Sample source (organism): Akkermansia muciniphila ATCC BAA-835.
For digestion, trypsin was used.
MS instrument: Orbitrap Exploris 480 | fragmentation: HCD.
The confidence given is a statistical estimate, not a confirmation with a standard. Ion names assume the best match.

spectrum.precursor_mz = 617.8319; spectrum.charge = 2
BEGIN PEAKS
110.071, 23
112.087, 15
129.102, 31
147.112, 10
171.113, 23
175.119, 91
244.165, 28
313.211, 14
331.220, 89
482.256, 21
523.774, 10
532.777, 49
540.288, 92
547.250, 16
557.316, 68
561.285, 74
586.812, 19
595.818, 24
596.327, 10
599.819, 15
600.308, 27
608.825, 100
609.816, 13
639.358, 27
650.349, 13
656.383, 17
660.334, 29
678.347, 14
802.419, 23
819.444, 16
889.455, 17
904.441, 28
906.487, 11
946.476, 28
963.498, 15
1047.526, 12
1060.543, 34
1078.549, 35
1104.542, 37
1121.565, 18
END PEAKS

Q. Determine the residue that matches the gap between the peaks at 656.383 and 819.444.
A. The difference is 163.061, which corresponds to tyrosine (Y), residue mass 163.063.

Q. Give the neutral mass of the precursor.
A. 1233.649 Da, i.e. (m/z − 1.00728) × 2.

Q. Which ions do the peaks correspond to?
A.
ion	m/z
y1+	175.12
y2+	331.22
y4+	557.32
y5+	656.38
y6+	819.44
y7+	906.49
y8+	963.50
y8++	482.26
y9++	532.78
y10+	1121.57
y10++	561.29
b2+	171.11
b7+	678.35
b9+	904.44
b10+	1060.54
y2-H2O+	313.21
y4-NH3+	540.29
y5-NH3+	639.36
y6-NH3+	802.42
y7-NH3+	889.46
y8-NH3+	946.48
y9-NH3+	1047.53
y9-H2O++	523.77
y10-NH3+	1104.54
b7-H2O+	660.33
a3+	244.17
a7+	650.35
p-H2O++	608.83
imm(R-NH3)	112.09

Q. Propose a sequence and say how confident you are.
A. IGTGSYVPERR (secure, 99%)

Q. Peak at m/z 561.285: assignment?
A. The ion y10++ accounts for m/z 561.285: the last 10 residues (GTGSYVPERR), charge 2+.

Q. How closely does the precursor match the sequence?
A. Computed m/z 617.8306, giving +2.2 ppm error.

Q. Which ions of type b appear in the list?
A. b2, b7, b9 and b10.

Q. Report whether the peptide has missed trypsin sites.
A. 1 found, after R10.